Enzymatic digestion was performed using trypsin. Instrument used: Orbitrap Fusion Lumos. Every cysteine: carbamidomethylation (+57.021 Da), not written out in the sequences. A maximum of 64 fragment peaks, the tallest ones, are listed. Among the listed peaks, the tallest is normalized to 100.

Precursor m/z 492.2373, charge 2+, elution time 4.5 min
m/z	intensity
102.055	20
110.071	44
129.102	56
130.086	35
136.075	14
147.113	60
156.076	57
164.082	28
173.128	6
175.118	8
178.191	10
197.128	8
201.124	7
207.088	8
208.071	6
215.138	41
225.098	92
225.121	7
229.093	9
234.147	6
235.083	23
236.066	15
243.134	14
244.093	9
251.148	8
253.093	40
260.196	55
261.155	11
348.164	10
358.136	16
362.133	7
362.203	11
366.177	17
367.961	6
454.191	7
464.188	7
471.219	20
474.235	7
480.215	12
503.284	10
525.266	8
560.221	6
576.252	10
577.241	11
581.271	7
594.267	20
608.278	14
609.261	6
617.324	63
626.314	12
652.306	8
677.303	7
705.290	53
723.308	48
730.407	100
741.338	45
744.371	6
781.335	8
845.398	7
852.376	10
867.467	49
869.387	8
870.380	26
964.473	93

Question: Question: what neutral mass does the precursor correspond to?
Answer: Applying (m/z − 1.00728) × 2 yields 982.460 Da.

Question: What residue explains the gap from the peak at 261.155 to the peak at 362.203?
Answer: For a gap of 101.048, the match is threonine (T), with residue mass 101.048.

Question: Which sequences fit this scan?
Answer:
1) LEDTYTNK [99%]

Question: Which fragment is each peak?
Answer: 147.113 [y(1)], 129.102 [y(1)-H2O], 723.308 [b(6)], 741.338 [y(6)], 215.138 [a(2)], 130.086 [y(1)-NH3], 870.380 [y(7)], 102.055 [immonium E], 243.134 [b(2)], 136.075 [immonium Y], 626.314 [y(5)], 362.203 [y(3)], 261.155 [y(2)], 852.376 [y(7)-H2O], 525.266 [y(4)], 225.121 [b(2)-H2O]

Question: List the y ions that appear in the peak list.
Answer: y1, y2, y3, y4, y5, y6 and y7.

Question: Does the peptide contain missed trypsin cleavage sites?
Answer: None were missed.